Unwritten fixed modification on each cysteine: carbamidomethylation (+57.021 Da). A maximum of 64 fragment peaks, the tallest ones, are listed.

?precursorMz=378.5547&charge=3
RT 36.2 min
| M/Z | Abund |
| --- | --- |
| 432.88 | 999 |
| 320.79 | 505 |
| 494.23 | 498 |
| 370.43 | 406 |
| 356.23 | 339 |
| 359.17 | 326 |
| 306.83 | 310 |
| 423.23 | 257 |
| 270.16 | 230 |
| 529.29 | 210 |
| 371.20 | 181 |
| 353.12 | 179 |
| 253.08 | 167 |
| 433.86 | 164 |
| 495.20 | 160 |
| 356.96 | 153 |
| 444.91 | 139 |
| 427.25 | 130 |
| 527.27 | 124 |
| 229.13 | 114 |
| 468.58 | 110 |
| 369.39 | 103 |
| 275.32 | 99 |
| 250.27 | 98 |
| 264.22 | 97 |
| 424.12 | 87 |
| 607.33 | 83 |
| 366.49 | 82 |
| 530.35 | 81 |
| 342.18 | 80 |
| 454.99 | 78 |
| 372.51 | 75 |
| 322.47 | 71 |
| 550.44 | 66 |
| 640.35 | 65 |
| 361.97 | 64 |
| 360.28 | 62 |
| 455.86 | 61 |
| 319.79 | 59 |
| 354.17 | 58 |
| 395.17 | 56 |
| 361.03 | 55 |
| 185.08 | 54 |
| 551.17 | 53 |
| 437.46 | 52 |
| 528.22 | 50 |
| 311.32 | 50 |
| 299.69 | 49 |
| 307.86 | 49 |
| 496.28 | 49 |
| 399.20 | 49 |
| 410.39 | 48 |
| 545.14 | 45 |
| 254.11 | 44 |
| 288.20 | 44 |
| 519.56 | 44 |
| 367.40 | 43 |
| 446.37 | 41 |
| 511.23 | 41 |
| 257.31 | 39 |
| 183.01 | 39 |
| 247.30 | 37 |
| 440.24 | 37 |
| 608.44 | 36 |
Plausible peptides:
1. LRPCLAYLK, probability 99%
Theoretical neutral mass: 1132.6427 Da
Matched intensity: 43%
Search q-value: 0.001
Order not fixed by the main ion series: L1-R2, P3-C4, Y7-K9
Explained peaks:
432.88  y7++
320.79  b5++
494.23  y4 or b8++
356.23  b6++
423.23  y3
270.16  b2
253.08  b2-NH3
527.27  b4
264.22  b4++
424.12  y3 iso1
607.33  y5
640.35  b5
528.22  b4 iso1
608.44  y5 iso1

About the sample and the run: Proteins were digested with trypsin. The fragmentation method was CID. Fragment m/z values are accurate only to about 0.5.